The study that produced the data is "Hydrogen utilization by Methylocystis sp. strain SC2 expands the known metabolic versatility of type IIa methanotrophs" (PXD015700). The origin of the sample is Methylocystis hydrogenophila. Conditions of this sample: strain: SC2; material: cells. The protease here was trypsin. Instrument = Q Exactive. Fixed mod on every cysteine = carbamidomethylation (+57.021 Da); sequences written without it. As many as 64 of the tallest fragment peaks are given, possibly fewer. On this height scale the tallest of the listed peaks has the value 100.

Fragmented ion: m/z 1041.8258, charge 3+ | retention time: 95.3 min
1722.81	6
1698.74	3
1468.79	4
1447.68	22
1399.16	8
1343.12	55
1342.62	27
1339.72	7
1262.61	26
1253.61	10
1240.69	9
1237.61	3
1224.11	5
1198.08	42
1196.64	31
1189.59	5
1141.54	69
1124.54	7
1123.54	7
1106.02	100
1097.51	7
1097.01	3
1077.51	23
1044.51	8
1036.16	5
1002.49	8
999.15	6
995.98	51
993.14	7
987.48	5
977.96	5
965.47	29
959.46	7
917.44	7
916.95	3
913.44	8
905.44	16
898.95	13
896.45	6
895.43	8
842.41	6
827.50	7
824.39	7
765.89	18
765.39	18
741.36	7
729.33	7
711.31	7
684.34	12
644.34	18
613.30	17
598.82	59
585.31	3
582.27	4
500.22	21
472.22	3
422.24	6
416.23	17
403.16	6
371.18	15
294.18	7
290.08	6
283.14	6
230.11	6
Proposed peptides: {"GATPLCELAGYGTTSDAFDPLRADVEGPSR": "90%"}
Mods: only the fixed ones
Theoretical neutral mass: 3122.4615 Da
Mass error: -1.9 ppm
Intensity explained: 77%
Backbone bonds with an ion: 13 of 29
Stretches of unproven order: G1-T3, G12-D16, A17-D19, P20-D24, V25-E26, G27-R30
Peaks accounted for: 416.23 = y4+; 644.34 = y6+; 1196.64 = y11+; 598.82 = y11++; 765.39 = y14++; 995.98 = y19++; 1077.51 = y20++; 1106.02 = y21++; 1141.54 = y22++; 1198.08 = y23++; 1262.61 = y24++; 1342.62 = y25++; 1399.16 = y26++; 1447.68 = y27++; 230.11 = b3+; 729.33 = b7+; 842.41 = b8+; 913.44 = b9+; 371.18 = y7-H2O++; 1097.01 = y21-H2O++; 1097.51 = y21-NH3++; 422.24 = b5-H2O+; 582.27 = b6-H2O+; 711.31 = b7-H2O+; 824.39 = b8-H2O+; 895.43 = b9-H2O+; 1036.16 = p-NH3+++; 290.08 = internal CE; 403.16 = internal LCE; 472.22 = internal TPLC; 500.22 = internal PLCE; 613.30 = internal PLCEL; 684.34 = internal PLCELA; 765.89 = y14++ isotope; 1343.12 = y25++ isotope